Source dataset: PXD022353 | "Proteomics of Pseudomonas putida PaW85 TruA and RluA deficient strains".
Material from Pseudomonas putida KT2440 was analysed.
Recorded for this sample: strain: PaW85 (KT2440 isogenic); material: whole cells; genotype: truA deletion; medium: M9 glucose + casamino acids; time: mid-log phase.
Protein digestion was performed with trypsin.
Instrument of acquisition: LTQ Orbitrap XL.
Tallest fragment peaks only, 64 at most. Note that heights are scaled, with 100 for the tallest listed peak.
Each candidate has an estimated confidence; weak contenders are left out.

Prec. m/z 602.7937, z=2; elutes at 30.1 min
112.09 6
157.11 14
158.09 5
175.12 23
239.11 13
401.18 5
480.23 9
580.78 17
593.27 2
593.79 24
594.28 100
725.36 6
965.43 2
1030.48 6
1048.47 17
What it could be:
1. RGHEFGSTTGR, good
Chemical formula: C49H77N19O17; Error: -1.4 ppm; Matched intensity: 84%; From protein: Adenylosuccinate synthetase (purA, Q88DD8); Protein's organism: Pseudomonas putida
Assigned peaks: y1 = 175.12, y7 = 725.36, y10 = 1048.47, b4 = 480.23, b10 = 1030.48, y1-H2O = 157.11, y1-NH3 = 158.09, precursor-H2O 2+ = 593.79, precursor-NH3 2+ = 594.28, imm R-NH3 = 112.09